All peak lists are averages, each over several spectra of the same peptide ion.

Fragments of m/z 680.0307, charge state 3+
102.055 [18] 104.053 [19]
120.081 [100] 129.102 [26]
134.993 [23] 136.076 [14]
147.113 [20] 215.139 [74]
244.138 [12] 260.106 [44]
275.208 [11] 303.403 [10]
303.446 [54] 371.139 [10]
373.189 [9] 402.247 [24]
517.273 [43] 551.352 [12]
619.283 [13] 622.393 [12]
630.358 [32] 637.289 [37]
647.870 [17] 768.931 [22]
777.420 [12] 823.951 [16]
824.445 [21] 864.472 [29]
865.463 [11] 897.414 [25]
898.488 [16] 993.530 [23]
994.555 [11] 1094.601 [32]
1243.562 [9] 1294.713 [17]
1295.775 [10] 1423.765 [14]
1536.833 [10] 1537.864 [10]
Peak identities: 102.06: E immonium, 104.05: M immonium, 129.10: y1-18, 136.08: Y immonium, 147.11: y1, 215.14: a2, 275.21: y2, 373.19: internal MQI, 551.35: y4, 622.39: y5, 647.87: y11^2+, 768.93: y13^2+, 823.95: y14-18^2+, 824.45: y14-17^2+, 898.49: y15^2+, 993.53: y8, 1094.60: y9, 1294.71: y11, 1423.77: y12, 1536.83: y13
Sequence: LEMQIESLTEELAYLKK
Match confidence: 0.99
PTMs: none
Elemental formula: C91H152N20O30S
Bond coverage: 10 of 16

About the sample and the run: The sample material stems from Escherichia coli. Ion dissociation was performed by HCD.